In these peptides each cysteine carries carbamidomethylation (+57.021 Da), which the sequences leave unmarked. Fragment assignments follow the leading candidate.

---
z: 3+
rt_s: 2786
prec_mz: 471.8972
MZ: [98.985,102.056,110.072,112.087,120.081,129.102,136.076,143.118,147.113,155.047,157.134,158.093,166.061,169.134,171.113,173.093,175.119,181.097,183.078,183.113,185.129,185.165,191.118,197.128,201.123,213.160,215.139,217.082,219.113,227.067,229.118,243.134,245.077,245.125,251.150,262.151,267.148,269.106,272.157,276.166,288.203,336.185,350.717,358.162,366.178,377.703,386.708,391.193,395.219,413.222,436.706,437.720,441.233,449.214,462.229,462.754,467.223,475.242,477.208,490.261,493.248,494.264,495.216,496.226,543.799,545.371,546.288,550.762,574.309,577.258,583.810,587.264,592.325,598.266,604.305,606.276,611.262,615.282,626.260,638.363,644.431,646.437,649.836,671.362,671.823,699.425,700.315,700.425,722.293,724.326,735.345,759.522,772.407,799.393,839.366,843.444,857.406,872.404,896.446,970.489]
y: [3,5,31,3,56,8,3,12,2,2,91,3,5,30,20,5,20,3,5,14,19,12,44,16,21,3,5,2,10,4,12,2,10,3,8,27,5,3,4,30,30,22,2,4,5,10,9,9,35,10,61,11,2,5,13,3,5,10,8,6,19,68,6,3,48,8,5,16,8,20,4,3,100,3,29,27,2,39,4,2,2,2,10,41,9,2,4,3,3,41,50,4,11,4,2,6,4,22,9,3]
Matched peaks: 102.056 immonium E; 110.072 immonium H; 112.087 immonium R-NH3; 157.134 a2; 158.093 y1-NH3; 175.119 y1; 185.129 b2; 245.125 y2-NH3; 262.151 y2; 358.162 internal-LED; 366.178 internal-DIH; 391.193 y3; 436.706 y7^2; 490.261 y4; 493.248 y8^2; 550.762 y9^2; 604.305 y5; 606.276 y10-H2O^2; 615.282 y10^2; 671.823 y11^2; 735.345 y6; 872.404 y7
Candidate: ALEDIHMNVESR [0.99]
Mods: none | Molecular formula: C58H96N18O21S | Monoisotopic mass: 1412.6718 Da | Precursor error: -1.4 ppm | Share of listed intensity explained: 34% | Source protein: Argininosuccinate lyase (argH, A0ABX6EK48) | Position in protein: 81-92 | Order not fixed by the main ion series: none

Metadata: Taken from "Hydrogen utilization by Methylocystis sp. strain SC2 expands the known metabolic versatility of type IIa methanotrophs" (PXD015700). The biological material was derived from Methylocystis hydrogenophila. Conditions of this sample: strain: SC2; material: cells. The enzyme used for digestion was trypsin. Mass spectrometer used: Q Exactive.